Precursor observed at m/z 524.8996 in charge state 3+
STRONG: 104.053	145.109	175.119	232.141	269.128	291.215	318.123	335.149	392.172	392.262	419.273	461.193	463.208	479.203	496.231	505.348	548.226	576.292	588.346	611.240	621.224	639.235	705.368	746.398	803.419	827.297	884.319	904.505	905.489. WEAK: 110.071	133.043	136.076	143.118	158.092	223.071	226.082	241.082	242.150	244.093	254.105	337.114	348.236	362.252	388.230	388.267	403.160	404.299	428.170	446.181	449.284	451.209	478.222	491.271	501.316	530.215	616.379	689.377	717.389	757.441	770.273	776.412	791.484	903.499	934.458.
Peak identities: 175.12 is y1, 335.15 is y2, 463.21 is y3, 576.29 is y4, 689.38 is y5, 746.40 is y6, 803.42 is y7, 934.46 is y8, 232.14 is b1, 392.17 is b2, 479.20 is b3, 639.24 is b4, 770.27 is b5, 827.30 is b6, 884.32 is b7, 158.09 is y1-NH3, 318.12 is y2-NH3, 446.18 is y3-NH3, 461.19 is b3-H2O, 621.22 is b4-H2O, 451.21 is a3, 611.24 is a4, 242.15 is internal-IQ, 104.05 is imm(M), 133.04 is imm(C(cam)), 145.11 is tag ion
Leading candidate: (itraq4)-SC(cam)SC(cam)MGGIIQC(cam)R, probability 99%
Mass error: -1.8 ppm | Share of listed intensity explained: 55% | Source protein: Zonadhesin (Zan, O88799) | Neutral mass: 1571.677 Da

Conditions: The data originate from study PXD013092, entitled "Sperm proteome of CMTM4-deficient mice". Species: Mus musculus. Sample conditions: material: sperm; itraq mix: Cmtm4 knockout and wild type. The sample was digested using trypsin. Acquisition instrument: Q Exactive.